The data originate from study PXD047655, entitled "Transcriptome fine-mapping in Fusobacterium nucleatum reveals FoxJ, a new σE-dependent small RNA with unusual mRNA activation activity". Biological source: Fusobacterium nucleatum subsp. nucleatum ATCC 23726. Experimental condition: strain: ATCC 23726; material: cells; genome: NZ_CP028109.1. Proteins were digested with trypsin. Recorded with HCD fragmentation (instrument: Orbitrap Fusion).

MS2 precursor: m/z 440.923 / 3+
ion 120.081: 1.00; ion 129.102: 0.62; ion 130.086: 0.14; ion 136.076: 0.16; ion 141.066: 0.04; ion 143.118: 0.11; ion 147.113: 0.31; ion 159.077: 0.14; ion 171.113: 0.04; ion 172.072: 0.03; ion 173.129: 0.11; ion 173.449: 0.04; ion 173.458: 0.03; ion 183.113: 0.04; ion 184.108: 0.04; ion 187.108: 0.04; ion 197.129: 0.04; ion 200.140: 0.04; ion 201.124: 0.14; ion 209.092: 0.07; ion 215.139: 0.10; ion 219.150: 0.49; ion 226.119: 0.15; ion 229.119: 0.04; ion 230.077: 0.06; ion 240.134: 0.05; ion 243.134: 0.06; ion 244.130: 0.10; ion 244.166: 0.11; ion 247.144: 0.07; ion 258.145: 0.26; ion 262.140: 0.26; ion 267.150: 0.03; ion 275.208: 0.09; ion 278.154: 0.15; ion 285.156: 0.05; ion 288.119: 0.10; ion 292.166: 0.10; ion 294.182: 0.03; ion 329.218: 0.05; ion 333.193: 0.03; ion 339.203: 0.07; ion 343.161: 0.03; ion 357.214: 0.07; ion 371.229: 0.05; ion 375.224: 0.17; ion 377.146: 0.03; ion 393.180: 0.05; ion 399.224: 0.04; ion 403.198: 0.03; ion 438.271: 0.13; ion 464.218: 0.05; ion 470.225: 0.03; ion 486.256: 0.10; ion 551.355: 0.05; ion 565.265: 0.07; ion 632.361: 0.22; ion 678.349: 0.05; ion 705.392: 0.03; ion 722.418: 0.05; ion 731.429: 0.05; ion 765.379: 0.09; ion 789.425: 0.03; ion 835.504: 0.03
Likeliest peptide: DKLELGNIYKK (prob. 50%) or DKLEIGNIYKK (prob. 50%)
Leucine and isoleucine cannot be told apart here.
Annotated peaks under the best match: 129.102 -> y1-H2O, 147.113 -> y1, 136.076 -> Y immonium, 226.119 -> b2-H2O, 130.086 -> y1-NH3, 438.271 -> y3, 244.130 -> b2, 486.256 -> b4, 275.208 -> y2, 339.203 -> b3-H2O, 357.214 -> b3, 722.418 -> y6, 285.156 -> LGN internal, 551.355 -> y4, 329.218 -> a3, 371.229 -> KLE internal, 835.504 -> y7, 705.392 -> y6-NH3